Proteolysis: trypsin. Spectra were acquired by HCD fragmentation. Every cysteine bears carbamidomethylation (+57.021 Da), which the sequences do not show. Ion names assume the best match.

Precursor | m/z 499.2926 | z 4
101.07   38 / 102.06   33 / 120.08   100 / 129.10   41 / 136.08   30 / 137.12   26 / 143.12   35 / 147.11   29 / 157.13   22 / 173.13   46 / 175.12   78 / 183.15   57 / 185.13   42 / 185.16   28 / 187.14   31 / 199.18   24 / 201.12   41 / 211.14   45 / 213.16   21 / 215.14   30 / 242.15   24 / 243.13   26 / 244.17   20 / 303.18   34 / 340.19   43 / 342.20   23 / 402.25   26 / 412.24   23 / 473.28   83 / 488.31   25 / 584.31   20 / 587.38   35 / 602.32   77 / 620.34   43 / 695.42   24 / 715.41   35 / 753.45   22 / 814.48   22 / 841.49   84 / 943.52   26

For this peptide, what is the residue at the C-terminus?
Arginine, R.

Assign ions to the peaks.
175.12 = y1; 303.18 = y2; 402.25 = y3; 473.28 = y4; 602.32 = y5; 715.41 = y6; 814.48 = y7; 943.52 = y8; 215.14 = b2; 841.49 = b8; 584.31 = y5-18; 695.42 = b7-18; 412.24 = b8-18^2+; 187.14 = a2; 242.15 = LAG internal; 340.19 = PLE internal; 342.20 = LEV internal; 101.07 = immonium Q; 102.06 = immonium E

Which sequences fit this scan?
TLRLAGTQPLEVLEAVQR, 0.99

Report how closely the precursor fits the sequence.
The calculated m/z is 499.2903, so the error is +4.6 ppm.

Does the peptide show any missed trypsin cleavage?
Yes: after R3 (1 in all).

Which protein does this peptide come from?
Ubiquitin-like modifier-activating enzyme 1 (UBA1, P22314), residues 676 to 693.